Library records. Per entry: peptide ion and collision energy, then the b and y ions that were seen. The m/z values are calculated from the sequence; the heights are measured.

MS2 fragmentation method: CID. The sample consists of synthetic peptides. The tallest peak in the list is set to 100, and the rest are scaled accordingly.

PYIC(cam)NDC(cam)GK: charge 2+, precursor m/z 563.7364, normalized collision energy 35
204.134 : 2 = y2
240.100 : 1 = y4++
261.123 : 40 = b2
364.165 : 27 = y3
374.207 : 13 = b3
377.136 : 1 = y6++
433.678 : 2 = y7++
479.192 : 4 = y4
515.210 : 7 = y8++
534.238 : 6 = b4
593.235 : 15 = y5
648.281 : 1 = b5
753.265 : 61 = y6
763.308 : 28 = b6
866.349 : 100 = y7
923.339 : 2 = b7
980.360 : 2 = b8
1029.413 : 17 = y8

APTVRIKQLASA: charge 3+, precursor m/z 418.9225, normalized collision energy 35
169.097 : 14 = b2
177.087 : 14 = y2
248.124 : 1 = y3
263.161 : 1 = b5++
270.145 : 2 = b3
319.703 : 1 = b6++
361.208 : 1 = y4
365.727 : 2 = y7++
369.213 : 1 = b4
383.750 : 17 = b7++
443.777 : 1 = y8++
447.780 : 3 = b8++
489.267 : 1 = y5
493.311 : 7 = y9++
504.322 : 9 = b9++
525.314 : 5 = b5
539.840 : 43 = b10++
543.835 : 100 = y10++
583.356 : 75 = b11++
592.362 : 44 = y11++
617.362 : 1 = y6
638.398 : 2 = b6
730.446 : 1 = y7
766.493 : 1 = b7
894.552 : 1 = b8
1007.636 : 1 = b9
1078.673 : 1 = b10

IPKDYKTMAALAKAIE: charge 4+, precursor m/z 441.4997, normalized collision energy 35
148.060 : 5 = y1
170.123 : 1 = b3++
211.144 : 1 = b2
249.146 : 1 = b6+++
261.145 : 1 = y2
266.160 : 6 = y5++
282.829 : 1 = b7+++
309.168 : 1 = b5++
322.703 : 21 = y6++
326.509 : 2 = b8+++
332.182 : 1 = y3
339.239 : 1 = b3
350.188 : 4 = b9+++
358.221 : 2 = y7++
373.216 : 1 = b6++
373.867 : 19 = b10+++
411.562 : 35 = b11+++
435.241 : 1 = b12+++
454.266 : 6 = b4
459.260 : 1 = y9++
460.277 : 9 = y4
475.587 : 1 = y13+++
477.939 : 2 = b13+++
489.260 : 2 = b8++
501.618 : 6 = b14+++
509.784 : 1 = y10++
524.778 : 12 = b9++
531.314 : 41 = y5
539.313 : 100 = b15+++
560.297 : 78 = b10++
573.831 : 1 = y11++
616.839 : 13 = b11++
617.329 : 15 = b5
644.398 : 9 = y6
652.358 : 5 = b12++
655.363 : 1 = y12++
715.435 : 1 = y7
716.405 : 3 = b13++
745.424 : 1 = b6
751.924 : 6 = b14++
776.924 : 1 = y14++
786.472 : 1 = y8
917.512 : 1 = y9
1048.550 : 1 = b9
1232.671 : 1 = b11

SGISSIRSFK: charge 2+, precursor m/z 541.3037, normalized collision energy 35
258.145 : 11 = b3
294.181 : 4 = y2
325.703 : 1 = y5++
345.177 : 6 = b4
351.201 : 2 = b7++
369.219 : 5 = y6++
381.213 : 10 = y3
412.735 : 63 = y7++
432.209 : 2 = b5
468.251 : 2 = b9++
469.277 : 47 = y8++
497.788 : 26 = y9++
537.314 : 1 = y4
545.293 : 1 = b6
650.398 : 25 = y5
701.394 : 13 = b7
737.430 : 46 = y6
788.426 : 10 = b8
824.462 : 100 = y7
935.495 : 29 = b9
937.547 : 4 = y8
994.568 : 1 = y9

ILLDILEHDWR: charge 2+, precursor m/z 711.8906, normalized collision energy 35
227.175 : 6 = b2
340.259 : 2 = b3
361.198 : 100 = y2
371.667 : 1 = y5++
428.209 : 2 = y6++
455.286 : 18 = b4
474.282 : 1 = b8++
476.225 : 8 = y3
484.751 : 5 = y7++
531.795 : 1 = b9++
542.265 : 6 = y8++
568.370 : 11 = b5
598.807 : 39 = y9++
613.284 : 24 = y4
624.835 : 1 = b10++
655.349 : 12 = y10++
681.455 : 5 = b6
742.327 : 29 = y5
810.497 : 4 = b7
855.411 : 38 = y6
947.556 : 7 = b8
968.495 : 17 = y7
1062.583 : 100 = b9
1083.522 : 16 = y8
1196.606 : 12 = y9
1248.662 : 4 = b10
1309.690 : 1 = y10

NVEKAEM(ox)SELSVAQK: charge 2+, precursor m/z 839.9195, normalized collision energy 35
275.171 : 7 = y2
343.161 : 23 = b3
346.208 : 42 = y3
431.237 : 1 = y8++
445.277 : 15 = y4
453.205 : 3 = b8++
471.256 : 6 = b4
517.727 : 2 = b9++
532.309 : 42 = y5
542.293 : 24 = b5
569.276 : 4 = y10++
574.269 : 1 = b10++
617.785 : 3 = b11++
645.393 : 30 = y6
667.319 : 1 = b12++
668.842 : 62 = y12++
671.336 : 28 = b6
702.837 : 6 = b13++
733.364 : 74 = y13++
766.867 : 2 = b14++
774.436 : 18 = y7
782.898 : 7 = y14++
818.371 : 18 = b7
861.468 : 42 = y8
905.403 : 5 = b8
1008.503 : 43 = y9
1034.446 : 17 = b9
1137.546 : 54 = y10
1147.530 : 32 = b10
1208.583 : 100 = y11
1234.562 : 14 = b11
1333.630 : 37 = b12
1336.678 : 18 = y12
1404.667 : 22 = b13
1465.720 : 11 = y13
1532.726 : 11 = b14

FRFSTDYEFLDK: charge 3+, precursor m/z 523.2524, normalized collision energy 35
147.113 : 1 = y1
188.116 : 1 = y3++
226.126 : 6 = b3++
261.650 : 13 = y4++
262.140 : 50 = y2
269.642 : 2 = b4++
304.177 : 11 = b2
320.166 : 9 = b5++
326.171 : 5 = y5++
375.224 : 40 = y3
377.680 : 100 = b6++
407.703 : 99 = y6++
451.245 : 14 = b3
459.211 : 71 = b7++
465.216 : 29 = y7++
515.740 : 9 = y8++
522.292 : 2 = y4
523.733 : 1 = b8++
538.277 : 12 = b4
597.267 : 29 = b9++
639.325 : 30 = b5
651.335 : 99 = y5
653.809 : 15 = b10++
710.841 : 2 = y11++
711.322 : 20 = b11++
754.352 : 70 = b6
814.398 : 71 = y6
917.415 : 15 = b7
929.425 : 16 = y7
1030.473 : 2 = y8
1046.458 : 6 = b8
1193.526 : 1 = b9

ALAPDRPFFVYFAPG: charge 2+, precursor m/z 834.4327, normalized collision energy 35
244.129 : 1 = y3
256.166 : 1 = b3
361.203 : 1 = b7++
391.198 : 1 = y4
468.245 : 1 = b5
508.272 : 1 = b9++
554.261 : 4 = y5
557.806 : 1 = b10++
624.346 : 1 = b6
639.338 : 6 = b11++
653.329 : 1 = y6
658.327 : 1 = y11++
706.854 : 6 = y12++
712.872 : 17 = b12++
721.399 : 1 = b7
742.372 : 3 = y13++
748.390 : 100 = b13++
796.917 : 6 = b14++
798.914 : 1 = y14++
800.398 : 1 = y7
868.468 : 1 = b8
947.466 : 1 = y8
1015.536 : 3 = b9
1044.519 : 1 = y9
1114.604 : 10 = b10
1200.620 : 1 = y10
1277.668 : 4 = b11
1315.647 : 1 = y11
1412.700 : 1 = y12
1424.736 : 7 = b12
1483.737 : 1 = y13
1495.773 : 45 = b13
1596.821 : 1 = y14

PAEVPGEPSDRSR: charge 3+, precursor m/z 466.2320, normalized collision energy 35
169.097 : 10 = b2
175.119 : 1 = y1
209.630 : 5 = y3++
262.151 : 1 = y2
267.143 : 1 = y4++
298.140 : 21 = b3
359.186 : 38 = y6++
397.208 : 23 = b4
418.252 : 4 = y3
423.707 : 1 = y7++
452.218 : 4 = y8++
494.261 : 1 = b5
500.744 : 100 = y9++
533.279 : 1 = y4
550.278 : 33 = y10++
551.282 : 5 = b6
568.273 : 1 = b11++
614.799 : 93 = y11++
620.311 : 1 = y5
650.318 : 58 = y12++
680.325 : 5 = b7
717.364 : 2 = y6
777.378 : 1 = b8
846.406 : 1 = y7
864.410 : 1 = b9
903.428 : 1 = y8
979.437 : 1 = b10
1000.481 : 1 = y9

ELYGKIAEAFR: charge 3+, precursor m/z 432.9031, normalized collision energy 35
161.597 : 1 = y2++
175.119 : 3 = y1
197.116 : 8 = y3++
243.134 : 1 = b2
261.637 : 7 = y4++
297.156 : 11 = y5++
322.187 : 9 = y2
353.698 : 5 = y6++
388.221 : 19 = b7++
393.224 : 17 = y3
406.197 : 1 = b3
417.745 : 7 = y7++
446.256 : 100 = y8++
452.742 : 1 = b8++
463.219 : 1 = b4
488.261 : 1 = b9++
522.267 : 26 = y4
527.788 : 31 = y9++
561.795 : 1 = b10++
584.330 : 1 = y10++
591.314 : 1 = b5
593.304 : 8 = y5
704.398 : 1 = b6
706.388 : 1 = y6
775.435 : 1 = b7
975.515 : 1 = b9

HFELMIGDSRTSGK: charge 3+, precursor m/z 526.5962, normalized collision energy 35
204.134 : 4 = y2
264.134 : 1 = b4++
274.661 : 1 = y5++
285.135 : 23 = b2
291.166 : 1 = y3
318.177 : 82 = y6++
329.655 : 2 = b5++
375.691 : 6 = y7++
386.197 : 6 = b6++
392.214 : 6 = y4
404.201 : 14 = y8++
414.177 : 10 = b3
460.743 : 18 = y9++
472.221 : 5 = b8++
515.737 : 15 = b9++
548.315 : 3 = y5
582.806 : 9 = y11++
635.347 : 16 = y6
644.311 : 7 = b11++
647.327 : 63 = y12++
658.302 : 54 = b5
687.827 : 7 = b12++
716.338 : 20 = b13++
720.861 : 100 = y13++
750.374 : 9 = y7
771.386 : 10 = b6
807.396 : 38 = y8
828.407 : 2 = b7
920.480 : 8 = y9
943.434 : 27 = b8
1030.466 : 1 = b9
1051.520 : 2 = y10
1164.604 : 1 = y11
1287.615 : 1 = b11
1293.647 : 1 = y12